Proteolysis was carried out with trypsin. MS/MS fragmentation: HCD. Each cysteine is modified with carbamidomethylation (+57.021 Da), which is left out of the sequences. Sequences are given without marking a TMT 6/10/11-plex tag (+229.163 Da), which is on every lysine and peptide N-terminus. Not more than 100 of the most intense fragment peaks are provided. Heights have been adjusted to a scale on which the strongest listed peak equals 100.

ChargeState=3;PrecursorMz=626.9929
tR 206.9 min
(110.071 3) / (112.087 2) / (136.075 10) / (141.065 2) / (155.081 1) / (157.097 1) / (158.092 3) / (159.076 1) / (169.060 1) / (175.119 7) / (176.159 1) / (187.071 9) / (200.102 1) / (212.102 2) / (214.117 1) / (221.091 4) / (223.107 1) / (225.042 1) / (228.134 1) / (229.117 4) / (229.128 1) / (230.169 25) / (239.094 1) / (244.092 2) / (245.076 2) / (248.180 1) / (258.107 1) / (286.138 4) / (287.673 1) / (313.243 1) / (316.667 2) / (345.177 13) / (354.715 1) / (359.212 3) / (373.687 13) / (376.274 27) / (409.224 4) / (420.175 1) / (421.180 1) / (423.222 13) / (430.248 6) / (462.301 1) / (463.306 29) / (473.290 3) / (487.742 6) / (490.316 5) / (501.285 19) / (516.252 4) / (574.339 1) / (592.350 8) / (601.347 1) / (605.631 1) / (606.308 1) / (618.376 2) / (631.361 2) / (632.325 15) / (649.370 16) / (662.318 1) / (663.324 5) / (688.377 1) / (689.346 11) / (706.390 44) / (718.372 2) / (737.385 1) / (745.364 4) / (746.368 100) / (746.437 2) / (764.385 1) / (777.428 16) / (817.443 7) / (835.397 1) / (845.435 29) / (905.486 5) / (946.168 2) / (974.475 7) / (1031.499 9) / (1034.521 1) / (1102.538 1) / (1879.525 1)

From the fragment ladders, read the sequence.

For precursor m/z 626.9929 and charge 3+: neutral mass 1877.957 Da.

y series (read from the C-terminus; start 19.018, water plus a proton):
y1 376.274: +357.256 = K(+229.16)
y2 463.306: +87.032 = S
y3 592.350: +129.044 = E
y4 649.370: +57.020 = G
y5 706.390: +57.020 = G
y6 777.428: +71.038 = A
y? 905.486: +128.058 = a gap consistent with Q, or A + G
y? 1034.521: +129.035 = E
Step from the last y ion to MH+: 844.44 = a gap (residues unknown)

b series, read from the N-terminus, beginning at a proton (1.007):
b1 359.212: +358.205 = E with the terminal +229.16
b2 430.248: +71.036 = A
b3 501.285: +71.037 = A
b4 632.325: +131.040 = M
b5 689.346: +57.021 = G
b6 746.368: +57.022 = G
b7 845.435: +99.067 = V
b8 974.475: +129.040 = E
b9 1031.499: +57.024 = G
b10 1102.538: +71.039 = A

matched_peptide = EAAMGGVEGAAGGESK; calculated_mass = 1877.956 Da.

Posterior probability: 99%
Peak identities:
mz,ion
746.368,b6
706.390,y5
845.435,b7
463.306,y2
376.274,y1
230.169,tag ion
501.285,b3
649.370,y4
777.428,y6
632.325,b4
689.346,b5
1031.499,b9
187.071,internal EG
592.350,y3
974.475,b8
817.443,a7
430.248,b2
905.486,y8
229.117,internal VE
286.138,internal GVE
473.290,a3
359.212,b1
718.372,a6
631.361,y4-H2O
244.092,internal GGE
214.117,internal GGV
688.377,y5-H2O
258.107,internal EGA
1034.521,y9
159.076,internal EG-CO
287.673,y3-H2O++
1102.538,b10
200.102,internal GAA
169.060,internal EG-H2O
157.097,internal GV
574.339,y3-H2O